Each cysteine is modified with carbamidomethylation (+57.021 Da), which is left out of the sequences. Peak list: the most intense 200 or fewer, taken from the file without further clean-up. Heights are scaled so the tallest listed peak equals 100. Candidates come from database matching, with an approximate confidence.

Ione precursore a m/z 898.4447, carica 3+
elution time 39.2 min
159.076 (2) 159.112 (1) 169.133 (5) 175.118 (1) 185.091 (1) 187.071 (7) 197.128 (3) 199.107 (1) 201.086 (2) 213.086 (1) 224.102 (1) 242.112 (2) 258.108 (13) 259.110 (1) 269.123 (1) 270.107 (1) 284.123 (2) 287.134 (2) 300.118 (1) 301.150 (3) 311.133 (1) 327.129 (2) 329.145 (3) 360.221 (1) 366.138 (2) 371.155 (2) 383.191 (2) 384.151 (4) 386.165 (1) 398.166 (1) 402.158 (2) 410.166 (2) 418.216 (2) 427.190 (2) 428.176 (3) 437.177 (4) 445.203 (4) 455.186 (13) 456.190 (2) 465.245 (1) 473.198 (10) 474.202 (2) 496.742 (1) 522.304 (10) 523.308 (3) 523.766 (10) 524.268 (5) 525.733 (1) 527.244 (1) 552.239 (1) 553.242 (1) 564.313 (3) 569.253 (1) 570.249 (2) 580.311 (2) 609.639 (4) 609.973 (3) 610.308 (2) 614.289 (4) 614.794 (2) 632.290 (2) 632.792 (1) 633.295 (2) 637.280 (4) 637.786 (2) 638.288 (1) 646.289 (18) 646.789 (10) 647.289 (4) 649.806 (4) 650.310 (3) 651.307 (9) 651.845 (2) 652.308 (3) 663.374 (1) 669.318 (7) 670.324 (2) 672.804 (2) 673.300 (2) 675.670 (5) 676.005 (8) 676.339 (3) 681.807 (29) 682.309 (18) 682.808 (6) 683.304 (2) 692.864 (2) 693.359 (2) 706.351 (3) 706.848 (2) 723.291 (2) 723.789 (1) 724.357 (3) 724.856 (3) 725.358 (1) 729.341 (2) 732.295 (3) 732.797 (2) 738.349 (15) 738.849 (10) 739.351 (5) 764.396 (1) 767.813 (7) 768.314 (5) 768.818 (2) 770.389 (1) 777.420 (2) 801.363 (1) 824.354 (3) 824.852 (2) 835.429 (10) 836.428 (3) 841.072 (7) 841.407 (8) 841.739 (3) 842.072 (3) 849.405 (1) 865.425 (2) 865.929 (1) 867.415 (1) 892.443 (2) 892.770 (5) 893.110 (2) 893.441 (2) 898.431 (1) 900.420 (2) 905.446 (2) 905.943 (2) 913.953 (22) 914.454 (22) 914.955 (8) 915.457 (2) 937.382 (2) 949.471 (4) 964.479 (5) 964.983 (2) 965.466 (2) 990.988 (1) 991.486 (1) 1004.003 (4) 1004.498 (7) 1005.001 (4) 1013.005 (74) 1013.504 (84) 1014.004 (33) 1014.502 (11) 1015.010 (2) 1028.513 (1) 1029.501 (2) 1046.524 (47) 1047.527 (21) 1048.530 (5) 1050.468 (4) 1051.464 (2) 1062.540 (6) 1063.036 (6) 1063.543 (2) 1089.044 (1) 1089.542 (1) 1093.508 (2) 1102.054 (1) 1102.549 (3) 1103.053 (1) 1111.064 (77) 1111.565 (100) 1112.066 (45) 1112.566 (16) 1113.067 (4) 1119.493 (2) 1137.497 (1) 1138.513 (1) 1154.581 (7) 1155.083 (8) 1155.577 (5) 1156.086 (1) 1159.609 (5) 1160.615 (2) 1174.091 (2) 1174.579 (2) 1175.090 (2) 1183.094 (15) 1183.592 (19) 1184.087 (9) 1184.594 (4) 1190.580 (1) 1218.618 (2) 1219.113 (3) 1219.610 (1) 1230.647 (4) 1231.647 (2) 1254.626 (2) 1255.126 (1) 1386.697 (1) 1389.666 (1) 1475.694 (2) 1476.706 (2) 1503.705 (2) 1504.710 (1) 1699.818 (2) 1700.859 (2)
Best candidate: GEAAGSPVPTPPRSPAQEEPTDFLSR
Estimated probability: 99%
Formula: C116H181N33O41 | Calculated monoisotopic mass: 2692.3093 Da | Error: +1.1 ppm | Protein: Bcl-2-like protein 12 (BCL2L12, Q9HB09) | Position in protein: 24-49 | Species: Homo sapiens | Observed mass: 2692.312 Da | Stretches of unproven order: G1-E2, P9-T10, P12-S14, P15-Q17, P20-D22, F23-S25
Peak identities: 159.076 is a2; 169.133 is internal-PV-28; 175.118 is y1; 185.091 is internal-SP; 187.071 is b2; 197.128 is internal-PV; 199.107 is internal-PT; 201.086 is internal-EA; 224.102 is internal-GSP-18; 242.112 is internal-GSP; 258.108 is b3; 259.110 is b3 isotope; 287.134 is internal-AAGS; 301.150 is a4; 311.133 is b4-18; 329.145 is b4; 386.165 is b5; 418.216 is y7^2+; 445.203 is a6; 455.186 is b6-18; 456.190 is b6-18 isotope; 473.198 is b6; 474.202 is b6 isotope; 522.304 is y4; 523.308 is y4 isotope; 552.239 is b7-18; 570.249 is b7; 651.307 is b8-18; 652.308 is b8-18 isotope; 669.318 is b8; 670.324 is b8 isotope; 835.429 is y7; 836.428 is y7 isotope; 849.405 is b10-18; 865.425 is b18^2+; 865.929 is b18^2+ isotope; 867.415 is b10; 892.443 is p-18^3+; 892.770 is p-17^3+; 893.110 is p-17^3+ isotope; 893.441 is p-17^3+ 2nd isotope; 905.446 is y16-17^2+; 905.943 is y16-17^2+ isotope; 913.953 is y16^2+; 914.454 is y16^2+ isotope; 914.955 is y16^2+ 2nd isotope; 915.457 is y16^2+ 3rd isotope; 964.479 is b11; 1004.003 is y18-18^2+; 1004.498 is y18-17^2+; 1005.001 is y18-17^2+ isotope; 1013.005 is y18^2+; 1013.504 is y18^2+ isotope; 1014.004 is y18^2+ 2nd isotope; 1014.502 is y18^2+ 3rd isotope; 1062.540 is y19^2+; 1063.036 is y19^2+ isotope; 1063.543 is y19^2+ 2nd isotope; 1093.508 is y9; 1102.054 is y20-18^2+; 1102.549 is y20-17^2+; 1103.053 is y20-17^2+ isotope; 1111.064 is y20^2+; 1111.565 is y20^2+ isotope; 1112.066 is y20^2+ 2nd isotope; 1112.566 is y20^2+ 3rd isotope; 1154.581 is y21^2+; 1155.083 is y21^2+ isotope; 1155.577 is y21^2+ 2nd isotope; 1156.086 is y21^2+ 3rd isotope; 1174.091 is y22-18^2+; 1174.579 is y22-17^2+; 1175.090 is y22-17^2+ isotope; 1183.094 is y22^2+; 1183.592 is y22^2+ isotope; 1184.087 is y22^2+ 2nd isotope; 1184.594 is y22^2+ 3rd isotope; 1218.618 is y23^2+; 1219.113 is y23^2+ isotope; 1219.610 is y23^2+ 2nd isotope; 1389.666 is y12

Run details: Sample organism: Homo sapiens. Digestion enzyme: trypsin. Method used for fragmentation: HCD.